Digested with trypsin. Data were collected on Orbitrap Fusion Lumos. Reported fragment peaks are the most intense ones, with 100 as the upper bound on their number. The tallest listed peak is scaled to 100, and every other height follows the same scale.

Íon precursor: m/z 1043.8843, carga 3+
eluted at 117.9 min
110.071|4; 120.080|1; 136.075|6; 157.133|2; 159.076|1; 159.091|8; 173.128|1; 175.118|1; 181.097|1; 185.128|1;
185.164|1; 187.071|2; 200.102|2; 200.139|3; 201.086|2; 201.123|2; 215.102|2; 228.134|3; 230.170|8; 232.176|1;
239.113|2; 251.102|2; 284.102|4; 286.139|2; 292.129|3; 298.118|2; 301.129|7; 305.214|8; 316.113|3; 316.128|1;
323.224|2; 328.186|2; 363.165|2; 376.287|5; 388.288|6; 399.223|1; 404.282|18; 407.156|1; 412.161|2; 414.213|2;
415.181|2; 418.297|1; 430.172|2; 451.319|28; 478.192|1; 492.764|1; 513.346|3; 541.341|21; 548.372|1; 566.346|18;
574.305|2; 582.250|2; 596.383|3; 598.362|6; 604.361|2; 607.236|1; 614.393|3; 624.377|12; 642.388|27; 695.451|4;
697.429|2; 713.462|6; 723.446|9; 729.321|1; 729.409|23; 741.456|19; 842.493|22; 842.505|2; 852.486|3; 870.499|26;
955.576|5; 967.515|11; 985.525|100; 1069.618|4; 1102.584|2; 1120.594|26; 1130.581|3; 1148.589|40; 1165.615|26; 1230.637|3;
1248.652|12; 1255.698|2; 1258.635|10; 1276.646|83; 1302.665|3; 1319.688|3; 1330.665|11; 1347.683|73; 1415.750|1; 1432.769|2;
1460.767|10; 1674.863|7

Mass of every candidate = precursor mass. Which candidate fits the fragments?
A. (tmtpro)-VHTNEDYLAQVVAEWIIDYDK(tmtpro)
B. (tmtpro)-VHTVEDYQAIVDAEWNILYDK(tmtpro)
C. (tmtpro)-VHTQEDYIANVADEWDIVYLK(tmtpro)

(tmtpro)-VHTVEDYQAIVDAEWNILYDK(tmtpro), option B.

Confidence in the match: 99%
Fragment assignments: 451.32: y1 +K(tmtpro), 566.35: y2 +D, 729.41: y3 +Y, 842.49: y4 +L, 955.58: y5 +I, 1069.62: y6 +N, 1255.70: y7 +W, 1130.58: y16^2+, 404.28: b1 +(tmtpro)-V, 541.34: b2 +H, 642.39: b3 +T, 741.46: b4 +V, 870.50: b5 +E, 985.53: b6 +D, 1148.59: b7 +Y, 1276.65: b8 +Q, 1347.68: b9 +A, 1460.77: b10 +I, 1674.86: b12 +VD, 624.38: b3-H2O, 723.45: b4-H2O, 852.49: b5-H2O, 967.52: b6-H2O, 1258.64: b8-H2O, 1330.67: b9-NH3, 376.29: a1, 513.35: a2, 614.39: a3, 713.46: a4, 842.51: a5, 1120.59: a7, 1248.65: a8, 1319.69: a9, 1432.77: a10, 157.13: int(AI-CO), 159.08: int(DA-CO), 173.13: int(TV-CO), 185.13: int(AI), 187.07: int(DA), 200.10: int(QA), 200.14: int(NI-CO), 201.09: int(AE), 201.12: int(TV), 215.10: int(VD), 228.13: int(NI), 239.11: int(HT), 286.14: int(VDA), 292.13: int(YQ), 298.12: int(EW-H2O), 301.13: int(WN), 316.11: int(DAE), 316.13: int(EW), 328.19: int(IVD), 363.17: int(YQA), 399.22: int(AIVD), 407.16: int(DYQ), 412.16: int(EWN-H2O), 414.21: int(WNI), 415.18: int(VDAE), 430.17: int(EWN), 478.19: int(DYQA), 110.07: imm. H, 136.08: imm. Y, 159.09: imm. W, 305.21: whole tag